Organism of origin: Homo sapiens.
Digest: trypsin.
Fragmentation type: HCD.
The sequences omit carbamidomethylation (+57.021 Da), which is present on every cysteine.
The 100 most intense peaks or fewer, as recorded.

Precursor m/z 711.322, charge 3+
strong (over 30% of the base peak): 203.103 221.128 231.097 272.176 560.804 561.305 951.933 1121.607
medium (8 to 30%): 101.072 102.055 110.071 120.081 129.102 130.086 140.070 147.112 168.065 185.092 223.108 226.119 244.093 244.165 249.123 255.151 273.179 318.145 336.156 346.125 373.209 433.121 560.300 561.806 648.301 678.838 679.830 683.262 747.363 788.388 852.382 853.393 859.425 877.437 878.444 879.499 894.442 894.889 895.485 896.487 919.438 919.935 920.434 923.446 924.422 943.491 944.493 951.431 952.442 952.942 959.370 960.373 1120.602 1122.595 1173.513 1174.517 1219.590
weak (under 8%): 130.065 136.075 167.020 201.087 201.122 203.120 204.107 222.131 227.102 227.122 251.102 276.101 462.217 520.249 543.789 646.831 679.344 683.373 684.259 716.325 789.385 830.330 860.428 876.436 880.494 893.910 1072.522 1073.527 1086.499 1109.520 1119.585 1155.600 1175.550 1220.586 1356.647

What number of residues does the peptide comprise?
Number of residues: 18.

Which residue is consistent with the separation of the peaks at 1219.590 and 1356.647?
The step is 137.057; histidine (H) has residue mass 137.059 and matches it.

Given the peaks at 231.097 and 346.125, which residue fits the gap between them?
The separation is 115.028, consistent with aspartate (D) at residue mass 115.027.

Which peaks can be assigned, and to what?
147.112 -> y1 | 373.209 -> y3 | 520.249 -> y4 | 648.301 -> y5 | 747.363 -> y6 | 943.491 -> y8 | 1072.522 -> y9 | 1219.590 -> y10 | 1356.647 -> y11 | 678.838 -> y11++ | 893.910 -> y15++ | 951.431 -> y16++ | 231.097 -> b2 | 346.125 -> b3 | 129.102 -> y1-H2O | 130.086 -> y1-NH3 | 130.065 -> y2-NH3++ | 683.373 -> y6-CH4SO | 1155.600 -> y10-CH4SO | 646.831 -> y11-CH4SO++ | 919.438 -> y16-CH4SO++ | 203.103 -> a2 | 433.121 -> DSDD internal | 101.072 -> Imm-Q | 102.055 -> Imm-E | 110.071 -> Imm-H | 120.081 -> Imm-F | 204.107 -> a2 isotope | 679.344 -> y11++ isotope | 919.935 -> y16-CH4SO++ isotope | 920.434 -> y16-CH4SO++ 2nd isotope | 944.493 -> y8 isotope | 951.933 -> y16++ isotope | 952.442 -> y16++ 2nd isotope | 952.942 -> y16++ 3rd isotope | 1073.527 -> y9 isotope | 1220.586 -> y10 isotope

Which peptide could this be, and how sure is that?
1. TEDSDDIHFEPVVQM(+15.99)PEK (confidence 99%)

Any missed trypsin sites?
No.

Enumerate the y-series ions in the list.
y1, y3, y4, y5, y6, y8, y9, y10, y11, y15 and y16.